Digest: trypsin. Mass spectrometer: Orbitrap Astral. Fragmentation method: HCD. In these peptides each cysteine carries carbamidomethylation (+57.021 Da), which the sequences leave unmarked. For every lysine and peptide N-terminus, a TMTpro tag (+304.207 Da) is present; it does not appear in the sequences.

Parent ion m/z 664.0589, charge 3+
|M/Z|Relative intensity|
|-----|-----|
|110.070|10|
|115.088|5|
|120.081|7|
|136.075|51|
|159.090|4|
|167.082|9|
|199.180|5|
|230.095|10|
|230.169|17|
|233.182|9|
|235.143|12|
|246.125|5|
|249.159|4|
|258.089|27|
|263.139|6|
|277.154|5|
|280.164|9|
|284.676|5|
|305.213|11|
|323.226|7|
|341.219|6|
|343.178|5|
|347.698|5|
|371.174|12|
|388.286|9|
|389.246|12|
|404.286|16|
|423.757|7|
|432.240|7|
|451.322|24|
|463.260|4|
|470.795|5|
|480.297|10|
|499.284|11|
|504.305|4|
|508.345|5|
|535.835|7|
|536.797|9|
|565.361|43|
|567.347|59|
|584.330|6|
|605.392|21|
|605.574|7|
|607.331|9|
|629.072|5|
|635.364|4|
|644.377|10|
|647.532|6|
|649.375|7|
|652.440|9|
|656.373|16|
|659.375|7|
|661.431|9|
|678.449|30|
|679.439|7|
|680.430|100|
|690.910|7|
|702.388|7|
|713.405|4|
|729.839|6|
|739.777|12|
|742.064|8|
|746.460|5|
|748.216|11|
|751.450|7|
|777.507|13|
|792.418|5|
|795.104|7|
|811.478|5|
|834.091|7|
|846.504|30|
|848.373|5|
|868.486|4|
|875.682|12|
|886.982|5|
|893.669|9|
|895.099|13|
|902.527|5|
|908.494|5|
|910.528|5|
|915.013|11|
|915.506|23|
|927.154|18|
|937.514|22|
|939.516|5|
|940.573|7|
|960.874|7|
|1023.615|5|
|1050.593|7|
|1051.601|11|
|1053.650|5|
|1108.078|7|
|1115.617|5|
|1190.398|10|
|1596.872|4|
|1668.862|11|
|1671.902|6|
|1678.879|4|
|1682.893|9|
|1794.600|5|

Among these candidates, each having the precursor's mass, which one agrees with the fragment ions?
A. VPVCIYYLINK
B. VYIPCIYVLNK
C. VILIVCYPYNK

B

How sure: high, 99%
Explained peaks:
  451.322 y1+ +K
  565.361 y2+ +N
  678.449 y3+ +L
  777.507 y4+ +V
  940.573 y5+ +Y
  470.795 y5++
  1053.650 y6+ +I
  404.286 b1+ +V
  567.347 b2+ +Y
  680.430 b3+ +I
  937.514 b5+ +PC
  1050.593 b6+ +I
  661.431 y3-NH3+
  652.440 a3+
  371.174 internal IPC
  136.075 immonium Y
  305.213 whole tag